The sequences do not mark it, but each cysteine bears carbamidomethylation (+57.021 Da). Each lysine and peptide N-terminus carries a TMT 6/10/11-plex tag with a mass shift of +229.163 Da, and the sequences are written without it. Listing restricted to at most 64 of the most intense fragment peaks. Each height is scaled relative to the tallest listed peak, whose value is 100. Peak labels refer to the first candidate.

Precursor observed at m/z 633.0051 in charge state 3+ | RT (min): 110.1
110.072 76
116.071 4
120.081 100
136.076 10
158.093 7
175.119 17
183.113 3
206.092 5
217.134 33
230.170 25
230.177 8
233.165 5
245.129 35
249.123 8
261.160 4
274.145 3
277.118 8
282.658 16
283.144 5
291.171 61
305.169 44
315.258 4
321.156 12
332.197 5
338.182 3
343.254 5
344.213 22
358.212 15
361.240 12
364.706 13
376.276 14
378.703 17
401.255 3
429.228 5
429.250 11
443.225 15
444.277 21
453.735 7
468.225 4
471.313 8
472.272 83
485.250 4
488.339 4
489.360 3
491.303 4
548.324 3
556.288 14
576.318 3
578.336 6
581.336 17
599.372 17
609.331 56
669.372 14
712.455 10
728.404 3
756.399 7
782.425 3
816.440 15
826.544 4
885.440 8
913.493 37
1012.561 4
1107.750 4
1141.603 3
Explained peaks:
- 175.12: y1
- 338.18: y2
- 485.25: y3
- 556.29: y4
- 669.37: y5
- 816.44: y6
- 913.49: y7
- 1012.56: y8
- 1141.60: y9
- 344.21: b1
- 472.27: b2
- 609.33: b3
- 305.17: b3^2+
- 756.40: b4
- 378.70: b4^2+
- 885.44: b5
- 443.23: b5^2+
- 158.09: y1-NH3
- 321.16: y2-NH3
- 468.23: y3-NH3
- 444.28: a2
- 581.34: a3
- 728.40: a4
- 217.13: PF-CO internal
- 233.17: FI-CO internal
- 245.13: PF internal
- 249.12: FE-CO internal
- 261.16: FI internal
- 277.12: FE internal
- 332.20: FIA internal
- 358.21: PFI internal
- 429.25: PFIA internal
- 576.32: PFIAF internal
- 110.07: H immonium
- 120.08: F immonium
- 136.08: Y immonium
- 230.17: whole tag
Top hit: NQHFEVPFIAFYR - 99%
PTMs: only the fixed ones; Elemental formula: C89[13C]4H130N21[15N]O21; Calculated monoisotopic mass: 1895.9885 Da; Cleavages seen: 12 of 12; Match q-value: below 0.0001; Protein match: Transcription elongation factor SPT6 (SUPT6H, Q7KZ85); Stretches of unproven order: none

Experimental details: Material from Homo sapiens was analysed. Sample conditions: run type: fraction series; material: cells; fraction: 7. The peptides result from digestion with trypsin. Which instrument and fragmentation? Q Exactive HF and HCD.